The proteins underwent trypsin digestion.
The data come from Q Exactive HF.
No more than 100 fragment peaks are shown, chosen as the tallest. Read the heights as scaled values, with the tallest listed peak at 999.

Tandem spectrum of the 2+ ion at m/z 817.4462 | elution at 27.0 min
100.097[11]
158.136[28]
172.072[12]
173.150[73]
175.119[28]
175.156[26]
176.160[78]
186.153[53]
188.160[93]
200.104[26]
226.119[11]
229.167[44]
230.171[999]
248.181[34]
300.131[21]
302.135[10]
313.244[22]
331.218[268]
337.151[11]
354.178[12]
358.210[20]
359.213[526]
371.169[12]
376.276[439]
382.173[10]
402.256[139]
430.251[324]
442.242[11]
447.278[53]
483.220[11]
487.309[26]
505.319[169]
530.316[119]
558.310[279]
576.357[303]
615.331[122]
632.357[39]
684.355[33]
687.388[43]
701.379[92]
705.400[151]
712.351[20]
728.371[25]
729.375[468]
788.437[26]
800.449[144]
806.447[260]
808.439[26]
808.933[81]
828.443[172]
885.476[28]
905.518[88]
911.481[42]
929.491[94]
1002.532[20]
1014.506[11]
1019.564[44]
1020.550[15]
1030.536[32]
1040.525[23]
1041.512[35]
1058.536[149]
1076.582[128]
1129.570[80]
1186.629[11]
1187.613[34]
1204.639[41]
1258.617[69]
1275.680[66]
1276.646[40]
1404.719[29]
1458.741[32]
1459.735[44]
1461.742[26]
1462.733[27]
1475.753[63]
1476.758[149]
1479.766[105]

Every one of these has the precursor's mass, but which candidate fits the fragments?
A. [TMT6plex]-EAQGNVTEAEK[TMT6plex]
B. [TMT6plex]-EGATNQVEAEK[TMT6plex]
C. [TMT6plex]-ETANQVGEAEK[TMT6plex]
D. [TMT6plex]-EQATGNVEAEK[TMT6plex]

A, sequence [TMT6plex]-EAQGNVTEAEK[TMT6plex]. Count the b and y ions that match: 20 for A, 10 for B, 10 for C and 12 for D.

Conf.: secure
Identified fragments:
  172.072 int GN
  200.104 int AQ
  230.171 cleaved tag
  300.131 int QGN
  302.135 int TEA
  331.218 a1
  359.213 b1
  371.169 int AQGN
  376.276 y1
  402.256 a2
  430.251 b2
  487.309 y2-H2O
  505.319 y2
  530.316 a3
  558.310 b3
  576.357 y3
  615.331 b4
  687.388 y4-H2O
  701.379 a5
  705.400 y4
  712.351 b5-NH3
  729.375 b5
  788.437 y5-H2O
  800.449 a6
  806.447 y5
  808.439 precursor-H2O²⁺
  808.933 precursor-NH3²⁺
  828.443 b6
  905.518 y6
  911.481 b7-H2O
  929.491 b7
  1002.532 y7-NH3
  1019.564 y7
  1030.536 a8
  1040.525 b8-H2O
  1041.512 b8-NH3
  1058.536 b8
  1076.582 y8
  1129.570 b9
  1186.629 y9-H2O
  1187.613 y9-NH3
  1204.639 y9
  1258.617 b10
  1275.680 y10